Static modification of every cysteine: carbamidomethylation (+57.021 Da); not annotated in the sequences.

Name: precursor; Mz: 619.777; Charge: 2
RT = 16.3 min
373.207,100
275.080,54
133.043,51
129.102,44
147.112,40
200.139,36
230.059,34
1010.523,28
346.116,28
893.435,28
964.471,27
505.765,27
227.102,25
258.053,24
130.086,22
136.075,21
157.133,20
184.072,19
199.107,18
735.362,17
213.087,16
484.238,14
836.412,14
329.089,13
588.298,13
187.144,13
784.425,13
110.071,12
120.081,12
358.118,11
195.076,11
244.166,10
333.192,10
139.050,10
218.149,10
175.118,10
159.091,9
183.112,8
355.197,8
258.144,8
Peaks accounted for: 147.112 = y1, 373.207 = y3, 588.298 = y5, 735.362 = y6, 836.412 = y7, 893.435 = y8, 964.471 = y9, 275.080 = b2, 346.116 = b3, 129.102 = y1-H2O, 130.086 = y1-NH3, 258.144 = y2-H2O, 355.197 = y3-H2O, 484.238 = y4-NH3, 258.053 = b2-NH3, 329.089 = b3-NH3, 133.043 = a1, 199.107 = PE-CO internal, 227.102 = PE internal, 120.081 = imm. F
Rank 1: CNAGTFSQPEK
Probability: 0.99
Competing matches: nothing close
Mods: only the fixed ones; Calculated mass: 1237.5397 Da; Share of listed intensity explained: 63%; Cleavages seen: 7 of 10; Organism: Homo sapiens; Residues whose order the peaks leave open: C1-N2, S7-Q8, P9-E10

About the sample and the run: Organism of origin: Homo sapiens. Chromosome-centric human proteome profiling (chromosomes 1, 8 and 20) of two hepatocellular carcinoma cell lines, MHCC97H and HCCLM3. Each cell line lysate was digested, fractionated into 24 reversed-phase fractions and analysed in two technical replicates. Recorded for this sample: run type: fraction series; strain: MHCC97H; material: cells; health: hepatocellular carcinoma; method: Q Exactive, data-dependent LC-MS/MS. The technique used to fragment the peptides was HCD.